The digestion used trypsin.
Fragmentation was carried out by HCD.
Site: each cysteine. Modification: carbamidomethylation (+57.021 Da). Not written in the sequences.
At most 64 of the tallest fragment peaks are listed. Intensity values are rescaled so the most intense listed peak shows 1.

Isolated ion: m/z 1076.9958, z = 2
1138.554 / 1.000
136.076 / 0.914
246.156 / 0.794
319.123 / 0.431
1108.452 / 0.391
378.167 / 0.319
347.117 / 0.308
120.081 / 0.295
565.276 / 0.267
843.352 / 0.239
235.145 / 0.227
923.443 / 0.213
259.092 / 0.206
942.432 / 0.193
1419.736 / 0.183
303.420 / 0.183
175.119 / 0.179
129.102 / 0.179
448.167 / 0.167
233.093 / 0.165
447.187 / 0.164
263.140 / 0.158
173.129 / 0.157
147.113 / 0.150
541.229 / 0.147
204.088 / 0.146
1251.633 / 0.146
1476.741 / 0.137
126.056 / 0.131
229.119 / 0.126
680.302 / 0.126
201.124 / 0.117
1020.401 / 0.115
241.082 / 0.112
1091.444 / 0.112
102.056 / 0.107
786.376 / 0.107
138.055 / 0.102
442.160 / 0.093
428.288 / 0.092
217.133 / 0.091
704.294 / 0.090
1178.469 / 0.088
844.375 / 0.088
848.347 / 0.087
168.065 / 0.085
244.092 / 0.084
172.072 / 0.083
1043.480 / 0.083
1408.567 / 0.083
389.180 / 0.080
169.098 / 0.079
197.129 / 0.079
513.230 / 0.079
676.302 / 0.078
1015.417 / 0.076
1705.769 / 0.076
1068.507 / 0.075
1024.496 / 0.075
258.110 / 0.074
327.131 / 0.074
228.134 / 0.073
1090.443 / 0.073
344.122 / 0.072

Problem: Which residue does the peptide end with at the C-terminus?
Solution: R = arginine.

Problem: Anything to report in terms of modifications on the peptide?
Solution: The answer is no.

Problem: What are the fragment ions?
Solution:
  1138.55 y10
  136.08 immonium Y
  246.16 y2
  319.12 a2
  378.17 internal VYD
  347.12 b2
  120.08 immonium F
  565.28 y5
  843.35 y7
  235.15 internal VY-CO
  942.43 y8
  1419.74 y13
  175.12 y1
  448.17 b3
  263.14 internal VY
  1251.63 y11
  1476.74 y14
  680.30 y6
  244.09 internal GDA
  172.07 internal NG
  169.10 internal PA
  197.13 internal PV
  1015.42 b9

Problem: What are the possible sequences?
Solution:
#1 CWTDNGPALPVVYDFGDAR, 0.99